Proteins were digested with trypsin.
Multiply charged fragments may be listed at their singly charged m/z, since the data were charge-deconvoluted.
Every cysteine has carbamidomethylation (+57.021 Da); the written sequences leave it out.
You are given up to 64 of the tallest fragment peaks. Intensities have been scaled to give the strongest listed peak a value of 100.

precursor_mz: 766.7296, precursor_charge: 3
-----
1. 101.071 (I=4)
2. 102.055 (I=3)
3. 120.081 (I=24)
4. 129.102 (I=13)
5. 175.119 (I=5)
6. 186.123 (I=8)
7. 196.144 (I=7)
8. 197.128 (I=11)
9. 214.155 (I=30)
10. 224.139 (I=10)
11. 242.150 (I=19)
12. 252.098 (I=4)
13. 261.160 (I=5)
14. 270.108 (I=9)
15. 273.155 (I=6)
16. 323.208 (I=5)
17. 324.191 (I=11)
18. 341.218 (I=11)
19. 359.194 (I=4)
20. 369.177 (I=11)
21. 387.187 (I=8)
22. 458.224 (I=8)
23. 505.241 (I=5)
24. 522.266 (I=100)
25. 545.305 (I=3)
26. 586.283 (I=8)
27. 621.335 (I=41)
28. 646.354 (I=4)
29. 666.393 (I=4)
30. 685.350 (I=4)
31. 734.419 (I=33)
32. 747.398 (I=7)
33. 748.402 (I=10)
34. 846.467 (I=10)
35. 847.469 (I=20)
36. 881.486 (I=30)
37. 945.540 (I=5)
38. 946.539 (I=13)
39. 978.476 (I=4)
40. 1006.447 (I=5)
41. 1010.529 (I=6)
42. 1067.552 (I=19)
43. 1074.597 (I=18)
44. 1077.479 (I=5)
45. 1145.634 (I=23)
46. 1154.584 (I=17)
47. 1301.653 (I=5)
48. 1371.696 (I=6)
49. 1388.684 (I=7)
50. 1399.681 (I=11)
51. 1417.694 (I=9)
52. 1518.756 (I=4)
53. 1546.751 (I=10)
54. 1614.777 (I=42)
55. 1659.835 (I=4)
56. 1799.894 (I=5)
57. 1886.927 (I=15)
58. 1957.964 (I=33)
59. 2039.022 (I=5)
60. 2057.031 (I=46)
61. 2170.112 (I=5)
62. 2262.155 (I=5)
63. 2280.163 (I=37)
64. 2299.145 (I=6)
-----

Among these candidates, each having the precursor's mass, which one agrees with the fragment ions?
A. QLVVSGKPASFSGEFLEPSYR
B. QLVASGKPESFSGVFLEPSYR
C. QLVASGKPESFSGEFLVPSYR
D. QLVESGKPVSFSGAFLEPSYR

Result: C, QLVASGKPESFSGEFLVPSYR.

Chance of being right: 0.99
Fragment annotation:
- 175.119: y1
- 522.266: y4
- 621.335: y5
- 734.419: y6
- 881.486: y7
- 1010.529: y8
- 1067.552: y9
- 1154.584: y10
- 1301.653: y11
- 1388.684: y12
- 1614.777: y14
- 1799.894: y16
- 1886.927: y17
- 1957.964: y18
- 2057.031: y19
- 2170.112: y20
- 242.150: b2
- 341.218: b3
- 1417.694: b14
- 505.241: y4-NH3
- 2039.022: y19-H2O
- 224.139: b2-H2O
- 323.208: b3-H2O
- 324.191: b3-NH3
- 666.393: b7-H2O
- 1399.681: b14-H2O
- 1546.751: b15-H2O
- 1659.835: b16-H2O
- 101.071: a1
- 214.155: a2
- 186.123: int GK
- 197.128: int VP
- 261.160: int FL
- 273.155: int SGK
- 102.055: immonium E
- 120.081: immonium F